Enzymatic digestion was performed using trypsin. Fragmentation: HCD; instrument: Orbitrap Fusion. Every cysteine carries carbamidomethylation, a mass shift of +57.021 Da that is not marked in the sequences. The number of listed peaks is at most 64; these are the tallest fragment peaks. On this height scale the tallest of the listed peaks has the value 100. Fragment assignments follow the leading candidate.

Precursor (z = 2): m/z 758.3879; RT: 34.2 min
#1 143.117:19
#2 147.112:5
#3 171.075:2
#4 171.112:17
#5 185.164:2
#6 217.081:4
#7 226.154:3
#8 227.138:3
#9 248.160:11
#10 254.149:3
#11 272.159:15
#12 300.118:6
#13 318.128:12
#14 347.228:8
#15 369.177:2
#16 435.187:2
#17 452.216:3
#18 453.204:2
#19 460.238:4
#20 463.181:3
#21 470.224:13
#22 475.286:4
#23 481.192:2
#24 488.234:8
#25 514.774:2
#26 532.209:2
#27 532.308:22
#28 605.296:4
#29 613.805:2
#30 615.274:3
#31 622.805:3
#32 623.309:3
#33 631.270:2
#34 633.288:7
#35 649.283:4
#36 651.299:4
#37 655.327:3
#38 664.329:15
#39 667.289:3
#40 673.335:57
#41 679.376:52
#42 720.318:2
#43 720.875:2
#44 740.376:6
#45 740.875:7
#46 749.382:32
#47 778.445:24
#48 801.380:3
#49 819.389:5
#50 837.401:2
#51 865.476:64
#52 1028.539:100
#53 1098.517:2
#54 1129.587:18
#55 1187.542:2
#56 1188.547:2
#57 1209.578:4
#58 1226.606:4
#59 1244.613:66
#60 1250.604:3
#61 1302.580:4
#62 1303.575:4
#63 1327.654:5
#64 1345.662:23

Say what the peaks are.
143.117 -> a2 | 147.112 -> y1 | 171.112 -> b2 | 217.081 -> int. TN[Deamidated] | 248.160 -> y2 | 254.149 -> b3-H2O | 272.159 -> b3 | 300.118 -> int. TN[Deamidated]T-H2O | 318.128 -> int. TN[Deamidated]T | 347.228 -> y3 | 369.177 -> b4-H2O | 460.238 -> a5 | 470.224 -> b5-H2O | 475.286 -> y4 | 481.192 -> int. TN[Deamidated]TY | 488.234 -> b5 | 514.774 -> y9++ | 532.308 -> y5 | 613.805 -> y11-H2O++ | 622.805 -> y11++ | 623.309 -> y11++ M+1 | 633.288 -> b6-H2O | 651.299 -> b6 | 664.329 -> y12-H2O++ | 673.335 -> y12++ | 679.376 -> y6 | 720.318 -> b7-H2O | 720.875 -> y13-H2O++ | 749.382 -> parent-H2O++ | 778.445 -> y7 | 819.389 -> b8-H2O | 837.401 -> b8 | 865.476 -> y8 | 1028.539 -> y9 | 1129.587 -> y10 | 1226.606 -> y11-H2O | 1244.613 -> y11 | 1250.604 -> b12-H2O | 1327.654 -> y12-H2O | 1345.662 -> y12

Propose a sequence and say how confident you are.
1) GLTN[Deamidated]TYSVFGQVTK	confident, 99%

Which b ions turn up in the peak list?
b2, b3, b5, b6 and b8.

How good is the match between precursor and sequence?
By calculation the m/z is 758.3881, which means an error of -0.3 ppm.